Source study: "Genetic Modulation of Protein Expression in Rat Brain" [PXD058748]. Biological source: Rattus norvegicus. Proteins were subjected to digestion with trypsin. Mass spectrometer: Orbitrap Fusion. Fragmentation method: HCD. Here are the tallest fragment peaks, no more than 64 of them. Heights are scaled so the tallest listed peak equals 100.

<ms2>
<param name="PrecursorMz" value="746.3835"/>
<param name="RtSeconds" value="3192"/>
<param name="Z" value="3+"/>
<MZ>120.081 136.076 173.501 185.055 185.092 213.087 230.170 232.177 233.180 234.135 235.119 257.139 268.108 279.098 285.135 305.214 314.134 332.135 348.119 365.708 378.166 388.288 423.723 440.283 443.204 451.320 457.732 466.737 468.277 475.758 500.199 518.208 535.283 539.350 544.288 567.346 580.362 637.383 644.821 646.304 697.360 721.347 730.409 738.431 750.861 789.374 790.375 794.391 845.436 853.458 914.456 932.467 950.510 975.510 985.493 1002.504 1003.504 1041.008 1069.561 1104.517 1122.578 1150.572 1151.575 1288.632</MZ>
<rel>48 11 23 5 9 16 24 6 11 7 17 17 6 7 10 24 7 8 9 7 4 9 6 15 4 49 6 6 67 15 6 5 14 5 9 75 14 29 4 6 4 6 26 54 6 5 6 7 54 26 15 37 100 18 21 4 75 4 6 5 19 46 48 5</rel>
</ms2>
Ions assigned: y1 +K[TMTpro] (451.320); y2 +E (580.362); y3 +G (637.383); y4 +T (738.431); y5 +D (853.458); y6 +P (950.510); y6++ (475.758); y7++ +H (544.288); b1 +[TMTpro]-Y (468.277); b2 +V (567.346); b3 +Y (730.409); b4 +D (845.436); b5 +S (932.467); b6 +A (1003.504); b7 +F (1150.572); y7-H2O (1069.561); y7-H2O++ (535.283); b5-H2O (914.456); b6-H2O (985.493); a1 (440.283); a2 (539.350); a6 (975.510); a7 (1122.578); int PD-CO (185.092); int PD (213.087); int HP (235.119); int FH-CO (257.139); int YD (279.098); int FH (285.135); int PDT (314.134); int VYD (378.166); int SAFH (443.204); int PDTGE (500.199); immonium F (120.081); immonium Y (136.076); tag ion (305.214); b7 isotope (1151.575)
What it could be:
- [TMTpro]-YVYDSAFHPDTGEK[TMTpro] | 99%
Formula: C90[13C]14H151N19[15N]4O31 | Monoisotopic mass: 2236.1297 Da | Precursor error: -0.5 ppm | Share of listed intensity explained: 84% | Organism: Rattus norvegicus | Residues whose order the peaks leave open: none